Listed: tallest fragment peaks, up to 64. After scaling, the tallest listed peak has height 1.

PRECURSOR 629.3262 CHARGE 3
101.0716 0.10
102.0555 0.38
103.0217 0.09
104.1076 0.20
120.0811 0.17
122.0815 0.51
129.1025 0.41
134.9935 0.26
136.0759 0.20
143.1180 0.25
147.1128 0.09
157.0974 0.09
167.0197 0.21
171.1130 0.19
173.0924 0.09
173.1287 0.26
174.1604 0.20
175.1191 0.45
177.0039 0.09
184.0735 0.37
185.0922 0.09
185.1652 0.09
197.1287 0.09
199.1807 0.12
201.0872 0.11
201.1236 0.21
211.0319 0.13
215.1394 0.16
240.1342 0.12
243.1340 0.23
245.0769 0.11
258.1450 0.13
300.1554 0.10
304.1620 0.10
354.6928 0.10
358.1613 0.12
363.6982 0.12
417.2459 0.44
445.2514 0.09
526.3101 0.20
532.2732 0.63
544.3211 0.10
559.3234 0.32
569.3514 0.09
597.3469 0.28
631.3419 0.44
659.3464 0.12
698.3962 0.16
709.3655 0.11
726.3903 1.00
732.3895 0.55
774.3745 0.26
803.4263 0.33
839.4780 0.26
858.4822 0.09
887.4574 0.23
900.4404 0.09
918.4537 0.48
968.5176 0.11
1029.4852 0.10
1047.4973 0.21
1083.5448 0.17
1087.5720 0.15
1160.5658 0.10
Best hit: QRLQAELEDATVDLER [confident, 99%]
Mods: none; Elemental formula: C78H132N24O30; Intensity explained: 59%; Bonds covered: 12 of 15; Observed mass: 1884.957 Da; Stretches of unproven order: Q1-Q4
Identified fragments:
* 101.0716 = a1
* 102.0555 = imm. E
* 173.0924 = int. AT
* 173.1287 = int. TV-CO
* 175.1191 = y1
* 201.0872 = int. AE
* 201.1236 = int. TV
* 215.1394 = int. EL-CO
* 243.1340 = int. EL
* 245.0769 = int. ED
* 304.1620 = y2
* 354.6928 = b6-H2O++
* 358.1613 = int. LED
* 363.6982 = b6++
* 417.2459 = y3
* 526.3101 = b4
* 532.2732 = y4
* 569.3514 = a5
* 597.3469 = b5
* 631.3419 = y5
* 698.3962 = a6
* 709.3655 = b6-NH3
* 726.3903 = b6
* 732.3895 = y6
* 803.4263 = y7
* 839.4780 = b7
* 900.4404 = y8-H2O
* 918.4537 = y8
* 968.5176 = b8
* 1029.4852 = y9-H2O
* 1047.4973 = y9
* 1083.5448 = b9
Another precursor seems to contribute: AVSLLDDVGNVR, charge 2, m/z 629.35; its peaks: b2 171.1130, b3 258.1450, y4 445.2514, y5 544.3211, y6 659.3464, y7 774.3745, y8 887.4574, y10 1087.5720

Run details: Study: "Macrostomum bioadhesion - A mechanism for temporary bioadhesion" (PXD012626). Source species: Macrostomum lignano. Sample conditions: strain: DV1. Digestion protease: trypsin. For these measurements the instrument was Q Exactive and fragmentation was done by HCD.